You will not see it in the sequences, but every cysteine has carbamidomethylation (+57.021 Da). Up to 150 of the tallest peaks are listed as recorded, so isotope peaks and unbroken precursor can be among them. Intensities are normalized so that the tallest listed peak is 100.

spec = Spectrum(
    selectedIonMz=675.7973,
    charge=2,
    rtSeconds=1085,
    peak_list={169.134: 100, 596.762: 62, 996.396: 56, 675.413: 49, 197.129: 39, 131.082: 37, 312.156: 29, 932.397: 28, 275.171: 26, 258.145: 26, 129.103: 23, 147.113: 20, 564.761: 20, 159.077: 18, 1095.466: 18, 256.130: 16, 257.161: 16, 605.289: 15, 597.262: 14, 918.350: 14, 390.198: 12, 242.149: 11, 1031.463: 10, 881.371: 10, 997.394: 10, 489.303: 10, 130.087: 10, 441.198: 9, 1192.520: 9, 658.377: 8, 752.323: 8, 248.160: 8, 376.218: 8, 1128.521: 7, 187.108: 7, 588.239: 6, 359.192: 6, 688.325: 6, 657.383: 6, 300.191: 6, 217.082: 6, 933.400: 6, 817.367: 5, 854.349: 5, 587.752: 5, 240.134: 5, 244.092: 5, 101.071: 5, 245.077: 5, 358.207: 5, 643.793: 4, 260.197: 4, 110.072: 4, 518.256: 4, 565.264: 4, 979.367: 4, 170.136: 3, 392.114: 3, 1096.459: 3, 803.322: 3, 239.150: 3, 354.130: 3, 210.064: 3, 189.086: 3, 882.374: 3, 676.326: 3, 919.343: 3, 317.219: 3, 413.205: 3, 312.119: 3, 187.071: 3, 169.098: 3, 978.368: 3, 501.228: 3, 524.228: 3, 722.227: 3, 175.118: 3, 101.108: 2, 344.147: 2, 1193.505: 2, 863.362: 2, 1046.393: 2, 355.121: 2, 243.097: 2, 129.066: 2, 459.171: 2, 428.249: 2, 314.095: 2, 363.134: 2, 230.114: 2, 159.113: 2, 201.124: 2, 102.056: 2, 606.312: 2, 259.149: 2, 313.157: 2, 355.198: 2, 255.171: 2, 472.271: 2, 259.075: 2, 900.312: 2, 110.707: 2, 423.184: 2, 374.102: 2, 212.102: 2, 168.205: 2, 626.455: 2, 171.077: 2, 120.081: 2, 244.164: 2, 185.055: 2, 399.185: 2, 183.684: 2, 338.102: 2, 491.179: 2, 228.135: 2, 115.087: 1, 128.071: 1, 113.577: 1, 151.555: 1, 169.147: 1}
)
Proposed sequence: SAPVDEM[+15.9949]SQDQK
How sure: 0.99
Modifications: oxidation on M7
Precursor mass error: +2.3 ppm
Intensity explained: 74%
Bond coverage: 10 of 11
Interpreted peaks: 101.071 is immonium Q, 101.108 is immonium K, 102.056 is immonium E, 129.103 is y1-H2O, 130.087 is y1-NH3, 131.082 is a2, 147.113 is y1, 159.077 is b2, 169.098 is int AP, 169.134 is int PV-CO, 170.136 is int PV-CO isotope, 197.129 is int PV, 217.082 is int DE-CO, 228.135 is a3, 244.092 is int QD, 245.077 is int DE, 256.130 is b3, 257.161 is y2-H2O, 258.145 is y2-NH3, 259.149 is y2-NH3 isotope, 275.171 is y2, 312.156 is int PVD, 313.157 is int PVD isotope, 344.147 is int VDE, 355.198 is b4, 363.134 is int M[+15.9949]SQ, 374.102 is int DEM[+15.9949]-H2O, 390.198 is y3, 392.114 is int DEM[+15.9949], 441.198 is int PVDE, 491.179 is int VDEM[+15.9949], 501.228 is y4-NH3, 518.256 is y4, 564.761 is y10-CH4SO 2+, 565.264 is y10-CH4SO 2+ isotope, 587.752 is y10-H2O 2+, 596.762 is y10 2+, 597.262 is y10 2+ isotope, 605.289 is y5, 643.793 is prec-CH4SO 2+, 688.325 is y6-CH4SO, 752.323 is y6, 817.367 is y7-CH4SO, 863.362 is y7-H2O, 881.371 is y7, 882.374 is y7 isotope, 932.397 is y8-CH4SO, 933.400 is y8-CH4SO isotope, 979.367 is y8-NH3, 996.396 is y8, 997.394 is y8 isotope, 1031.463 is y9-CH4SO, 1095.466 is y9, 1128.521 is y10-CH4SO, 1192.520 is y10

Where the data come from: Species listed for the study: Caenorhabditis elegans and Homo sapiens. The proteins had been digested by trypsin. Mass spectrometer: Q Exactive HF. Fragmentation method: HCD.